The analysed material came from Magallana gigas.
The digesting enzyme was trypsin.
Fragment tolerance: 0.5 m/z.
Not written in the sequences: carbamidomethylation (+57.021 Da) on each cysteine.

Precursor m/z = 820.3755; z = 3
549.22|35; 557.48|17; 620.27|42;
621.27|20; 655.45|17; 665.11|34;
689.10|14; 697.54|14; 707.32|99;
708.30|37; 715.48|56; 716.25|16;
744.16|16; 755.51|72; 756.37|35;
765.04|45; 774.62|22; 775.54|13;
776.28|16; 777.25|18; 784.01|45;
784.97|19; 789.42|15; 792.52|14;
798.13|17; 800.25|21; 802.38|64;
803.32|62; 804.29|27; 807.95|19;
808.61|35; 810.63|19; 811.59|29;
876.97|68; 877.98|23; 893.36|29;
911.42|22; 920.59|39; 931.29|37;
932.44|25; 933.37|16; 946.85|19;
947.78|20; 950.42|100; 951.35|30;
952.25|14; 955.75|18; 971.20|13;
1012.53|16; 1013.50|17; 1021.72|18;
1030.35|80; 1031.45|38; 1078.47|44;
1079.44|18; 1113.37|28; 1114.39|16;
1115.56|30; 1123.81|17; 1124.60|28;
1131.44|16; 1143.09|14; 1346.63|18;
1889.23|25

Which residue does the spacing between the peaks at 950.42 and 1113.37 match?
Peak-to-peak difference 162.95; matches tyrosine (Y), residue mass 163.06.

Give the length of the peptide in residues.
Residue count: 21.

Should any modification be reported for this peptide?
None.

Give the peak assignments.
549.22 y(4); 620.27 y(5) +A; 707.32 y(6) +S; 893.36 y(7) +W; 950.42 y(8) +G; 1113.37 y(9) +Y; 665.11 y(11)++ +SQ; 715.48 y(12)++ +T; 765.04 y(13)++ +V; 1123.81 y(19)++; 931.29 b(8); 1131.44 b(10) +VT; 1346.63 b(12) +SQ; 755.51 b(13)++ +Y; 784.01 b(14)++ +G; 876.97 b(15)++ +W; 920.59 b(16)++ +S; 1078.47 b(19)++ +ANM; 1143.09 b(20)++ +E; 800.25 b(7)-H2O; 1012.53 b(9)-H2O; 911.42 b(16)-H2O++; 557.48 b(10)-H2O++ or y(9)++; 1030.35 y(17)++ or b(9); 708.30 y(6) isotope; 932.44 b(8) isotope; 951.35 y(8) isotope; 1114.39 y(9) isotope

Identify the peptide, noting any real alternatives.
LVTSPCCIVTSQYGWSANMER, 99%

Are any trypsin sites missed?
None.